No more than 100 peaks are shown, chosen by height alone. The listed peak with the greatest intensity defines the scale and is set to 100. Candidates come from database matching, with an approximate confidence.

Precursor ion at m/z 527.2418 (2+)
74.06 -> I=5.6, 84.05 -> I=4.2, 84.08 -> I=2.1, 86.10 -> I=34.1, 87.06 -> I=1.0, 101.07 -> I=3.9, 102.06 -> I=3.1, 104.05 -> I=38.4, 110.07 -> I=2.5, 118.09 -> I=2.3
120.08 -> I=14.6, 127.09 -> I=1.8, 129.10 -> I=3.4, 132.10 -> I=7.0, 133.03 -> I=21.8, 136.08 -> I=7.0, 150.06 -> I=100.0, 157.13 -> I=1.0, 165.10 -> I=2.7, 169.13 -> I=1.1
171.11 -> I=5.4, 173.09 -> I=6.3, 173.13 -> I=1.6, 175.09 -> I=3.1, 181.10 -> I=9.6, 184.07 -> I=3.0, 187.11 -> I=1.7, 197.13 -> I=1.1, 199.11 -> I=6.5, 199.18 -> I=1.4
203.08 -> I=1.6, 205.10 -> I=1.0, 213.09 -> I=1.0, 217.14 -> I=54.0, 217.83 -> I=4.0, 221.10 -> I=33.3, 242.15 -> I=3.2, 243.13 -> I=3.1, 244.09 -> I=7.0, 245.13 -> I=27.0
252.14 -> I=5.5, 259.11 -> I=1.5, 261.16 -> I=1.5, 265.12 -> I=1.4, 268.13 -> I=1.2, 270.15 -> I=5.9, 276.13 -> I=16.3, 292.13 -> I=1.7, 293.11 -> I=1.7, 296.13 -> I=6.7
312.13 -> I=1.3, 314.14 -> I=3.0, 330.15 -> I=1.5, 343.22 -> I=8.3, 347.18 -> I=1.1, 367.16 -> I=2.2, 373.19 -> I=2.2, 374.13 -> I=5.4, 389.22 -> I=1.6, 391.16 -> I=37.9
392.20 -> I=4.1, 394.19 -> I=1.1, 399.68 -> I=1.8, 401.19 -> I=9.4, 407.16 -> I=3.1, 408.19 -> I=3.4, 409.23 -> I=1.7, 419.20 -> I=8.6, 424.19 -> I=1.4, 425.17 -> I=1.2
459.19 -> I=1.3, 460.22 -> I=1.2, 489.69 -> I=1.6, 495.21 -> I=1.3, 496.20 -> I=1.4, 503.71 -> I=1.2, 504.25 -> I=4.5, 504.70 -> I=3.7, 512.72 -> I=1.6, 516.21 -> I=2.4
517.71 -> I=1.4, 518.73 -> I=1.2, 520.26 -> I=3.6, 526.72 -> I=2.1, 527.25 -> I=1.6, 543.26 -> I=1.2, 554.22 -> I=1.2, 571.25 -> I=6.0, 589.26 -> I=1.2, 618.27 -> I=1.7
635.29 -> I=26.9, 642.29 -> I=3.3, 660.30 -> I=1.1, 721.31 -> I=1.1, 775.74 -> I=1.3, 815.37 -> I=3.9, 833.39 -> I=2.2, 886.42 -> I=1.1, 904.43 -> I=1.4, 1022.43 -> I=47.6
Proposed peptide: MIFQDPTAM [high, 99%]
Theoretical neutral mass: 1052.4671 Da | Cleavages seen: 6 of 8 | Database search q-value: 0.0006 | Species: Homo sapiens | Observed mass: 1052.469 Da
Labelled peaks:
150.06 → y1
217.14 → a2
104.05 → imm(M)
391.16 → int FQD
86.10 → imm(L/I)
221.10 → y2
245.13 → b2
635.29 → b5
276.13 → int FQ
120.08 → imm(F)
181.10 → int PT-H2O
401.19 → y4-H2O
419.20 → y4
244.09 → int QD
296.13 → int DPT-H2O
199.11 → int PT
173.09 → int TA
270.15 → int PTA
74.06 → imm(T)
252.14 → int PTA-H2O
171.11 → int PT-CO
504.25 → int IFQD
84.05 → imm(Q-NH3)
392.20 → b3
815.37 → b7-H2O
101.07 → imm(Q)
520.26 → b4
314.14 → int DPT
516.21 → y5-H2O
833.39 → b7
618.27 → b5-NH3
203.08 → y2-H2O
389.22 → int IFQ
261.16 → int IF
904.43 → b8
518.73 → precursor-NH3^2
886.42 → b8-H2O
213.09 → int DP

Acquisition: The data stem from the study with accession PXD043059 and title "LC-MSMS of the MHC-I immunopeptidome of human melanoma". The analysed material came from Homo sapiens. Recorded for this sample: extract: MHC class I immunoprecipitated peptides. No protease step here; the peptides were measured undigested. What were the spectra measured on? orbitrap.